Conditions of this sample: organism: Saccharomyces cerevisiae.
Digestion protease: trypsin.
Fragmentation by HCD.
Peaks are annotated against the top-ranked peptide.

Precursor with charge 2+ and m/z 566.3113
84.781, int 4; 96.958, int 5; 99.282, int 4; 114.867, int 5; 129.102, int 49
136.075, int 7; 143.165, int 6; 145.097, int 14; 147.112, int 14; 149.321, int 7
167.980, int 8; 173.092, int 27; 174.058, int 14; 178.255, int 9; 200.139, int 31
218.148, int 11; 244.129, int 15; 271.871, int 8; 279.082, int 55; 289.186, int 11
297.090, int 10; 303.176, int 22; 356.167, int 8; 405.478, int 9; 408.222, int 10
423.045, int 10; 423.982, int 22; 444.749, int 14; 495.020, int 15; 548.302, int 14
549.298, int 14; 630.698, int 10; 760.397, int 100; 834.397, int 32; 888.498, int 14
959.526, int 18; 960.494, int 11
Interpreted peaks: y7 = 760.40; y1-H2O = 129.10; y2-H2O = 200.14; b2 = 173.09; y9 = 959.53; b3 = 244.13; y8 = 888.50; y1 = 147.11; a2 = 145.10; y8^2+ = 444.75; y5 = 549.30; y2 = 218.15; y3 = 289.19; imm. Y = 136.08
Proposed peptide: TAAKPNPYAAK
Confidence in the match: 99%
Modified residues: none
Molecular formula: C51H82N14O15
Theoretical neutral mass: 1130.6084 Da
Cleavages seen: 7 of 10
Precursor neutral mass: 1130.608 Da
Order not fixed by the main ion series: T1-A2, P5-N6, P7-Y8